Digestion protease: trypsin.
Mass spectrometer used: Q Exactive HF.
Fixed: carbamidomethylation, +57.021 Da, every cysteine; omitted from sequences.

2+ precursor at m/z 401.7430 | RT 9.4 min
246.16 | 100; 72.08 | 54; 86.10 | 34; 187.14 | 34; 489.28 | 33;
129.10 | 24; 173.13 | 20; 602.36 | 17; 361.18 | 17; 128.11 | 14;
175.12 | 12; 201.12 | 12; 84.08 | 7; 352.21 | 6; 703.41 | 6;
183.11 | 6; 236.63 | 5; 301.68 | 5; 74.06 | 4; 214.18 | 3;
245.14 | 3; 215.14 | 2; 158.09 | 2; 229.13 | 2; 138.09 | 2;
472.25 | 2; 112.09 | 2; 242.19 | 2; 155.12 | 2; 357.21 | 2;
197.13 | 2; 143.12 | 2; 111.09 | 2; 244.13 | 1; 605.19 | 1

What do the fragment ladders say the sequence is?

Precursor record: m/z 401.7430 | charge 2+ | neutral mass 801.471 Da.

Stepping through the y ions from the C-terminus, beginning from water plus a proton (19.018):
y1 175.12: +156.10 = R
y2 246.16: +71.04 = A
y3 361.18: +115.02 = D
y4 489.28: +128.10 = K
y5 602.36: +113.08 = L/I
y6 703.41: +101.05 = T
Last y ion to whole peptide (MH+): 99.07 = V

Peptide match VTIKDAR; calc. mass 801.471 Da. Note that the steps do not separate L from I.

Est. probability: 99%
Ion assignments:
- 246.16: y2
- 72.08: imm(V)
- 86.10: imm(L/I)
- 187.14: internal-TI-CO
- 489.28: y4
- 173.13: a2
- 602.36: y5
- 361.18: y3
- 175.12: y1
- 201.12: b2
- 84.08: imm(K-NH3)
- 352.21: y6^2
- 703.41: y6
- 183.11: b2-H2O
- 236.63: y4-NH3^2
- 301.68: y5^2
- 74.06: imm(T)
- 245.14: y4^2
- 215.14: internal-TI
- 158.09: y1-NH3
- 229.13: y2-NH3
- 472.25: y4-NH3
- 112.09: imm(R-NH3)
- 242.19: internal-IK
- 197.13: internal-TI-H2O
- 244.13: internal-KD